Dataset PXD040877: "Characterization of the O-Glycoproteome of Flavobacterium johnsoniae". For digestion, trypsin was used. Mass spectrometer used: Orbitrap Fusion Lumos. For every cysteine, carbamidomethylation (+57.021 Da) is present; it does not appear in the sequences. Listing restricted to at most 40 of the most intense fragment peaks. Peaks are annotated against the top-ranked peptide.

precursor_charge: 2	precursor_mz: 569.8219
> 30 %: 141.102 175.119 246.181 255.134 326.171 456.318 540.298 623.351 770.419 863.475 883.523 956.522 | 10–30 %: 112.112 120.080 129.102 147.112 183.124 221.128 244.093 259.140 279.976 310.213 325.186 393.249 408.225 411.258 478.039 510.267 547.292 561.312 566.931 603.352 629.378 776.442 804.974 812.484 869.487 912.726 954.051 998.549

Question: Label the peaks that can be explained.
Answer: 956.522 y8, 770.419 y6, 175.119 y1, 863.475 b7, 623.351 y5, 561.312 precursor-17^2, 183.124 b1, 629.378 b5, 120.080 F immonium, 510.267 y4, 776.442 b6, 869.487 y7, 259.140 y2-17, 408.225 int(FLF)

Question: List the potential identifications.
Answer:
1) [Delta:H(2)C(2)]-RSVFLFSTR (prob. 0.85)
2) none of these (prob. 0.15)

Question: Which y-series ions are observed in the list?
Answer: y1, y4, y5, y6, y7 and y8.

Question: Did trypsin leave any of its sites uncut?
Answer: missed=1; after R1.

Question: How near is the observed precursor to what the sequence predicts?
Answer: The error is -0.2 ppm, given a calculated m/z of 569.8220.

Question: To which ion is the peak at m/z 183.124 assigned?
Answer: For m/z 183.124, the assignment is b1: the first residue (R), charge 1+.